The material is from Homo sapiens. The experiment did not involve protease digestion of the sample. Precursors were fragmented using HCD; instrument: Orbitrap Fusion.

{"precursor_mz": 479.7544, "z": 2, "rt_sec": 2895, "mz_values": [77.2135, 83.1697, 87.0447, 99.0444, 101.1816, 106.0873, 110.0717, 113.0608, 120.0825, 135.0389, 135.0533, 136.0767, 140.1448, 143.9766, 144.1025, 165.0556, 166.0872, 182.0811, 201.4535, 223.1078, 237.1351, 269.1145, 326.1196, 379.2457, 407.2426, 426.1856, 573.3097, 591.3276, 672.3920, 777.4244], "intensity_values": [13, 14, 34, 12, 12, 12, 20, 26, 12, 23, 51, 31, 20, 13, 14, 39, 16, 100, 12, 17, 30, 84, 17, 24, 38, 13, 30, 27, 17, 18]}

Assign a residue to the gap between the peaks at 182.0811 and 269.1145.
Between the peaks lies a gap of 87.0334, matching serine (S), for which the residue mass is 87.0320.

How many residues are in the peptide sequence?
The peptide has 9 residues.

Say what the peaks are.
y1 +Y: 182.0811
y2 +S: 269.1145
b2 +HV: 237.1351
b4 +GL: 407.2426
b6 +PS: 591.3276
b8 +VS: 777.4244
b6-H2O: 573.3097
b7-H2O: 672.3920
a4: 379.2457
H immonium: 110.0717
Y immonium: 136.0767

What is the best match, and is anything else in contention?
HVGLPSVSY, probability 99%

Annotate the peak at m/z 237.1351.
It is b2 at m/z 237.1351: the first 2 residues (HV), charge 1+.

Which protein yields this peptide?
Peroxisomal N(1)-acetyl-spermine/spermidine oxidase (PAOX, Q6QHF9), residues 107 to 115.

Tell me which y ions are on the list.
y1 and y2.